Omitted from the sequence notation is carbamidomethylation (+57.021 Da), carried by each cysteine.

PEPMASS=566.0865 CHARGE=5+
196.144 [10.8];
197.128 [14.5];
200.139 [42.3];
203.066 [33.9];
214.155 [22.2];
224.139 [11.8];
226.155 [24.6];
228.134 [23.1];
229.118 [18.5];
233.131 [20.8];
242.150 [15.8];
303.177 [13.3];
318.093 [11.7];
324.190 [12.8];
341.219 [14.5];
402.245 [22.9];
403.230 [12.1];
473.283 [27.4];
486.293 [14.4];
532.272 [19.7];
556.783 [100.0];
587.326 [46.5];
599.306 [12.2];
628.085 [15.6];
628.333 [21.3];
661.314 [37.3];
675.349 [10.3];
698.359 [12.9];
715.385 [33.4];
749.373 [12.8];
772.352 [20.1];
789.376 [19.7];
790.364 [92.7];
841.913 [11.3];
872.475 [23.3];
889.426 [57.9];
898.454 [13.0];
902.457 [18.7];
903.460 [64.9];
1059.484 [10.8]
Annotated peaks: y2 +QR 303.177, y3 +V 402.245, y4 +A 473.283, y5 +N 587.326, y6 +Q 715.385, y13^2 749.373, y15^2 +NA 841.913, y16^2 +L 898.454, y16^3 599.306, b2 +SD 203.066, b3 +D 318.093, y6-NH3 698.359, LLN internal 341.219
Top hit: SDDPKVEFLLNAHSSKDEVQNAVQR
Estimated confidence: high
Mods: none
Molecular formula: C120H192N36O43
Calculated mass: 2825.3944 Da
Mass error: +0.6 ppm
Matched intensity: 26%
Cleavages seen: 10 of 24
Taxon: Homo sapiens
Measured neutral mass: 2825.396 Da
Order not fixed by the main ion series: S1-D2, P4-L9, N11-A12, H13-V19, Q24-R25

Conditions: Sample source (organism): Homo sapiens. The sample: material: saphenous vein tissue; clinical group: normal saphenous vein; extract: 4 M guanidine hydrochloride extract. Precursors were fragmented using HCD.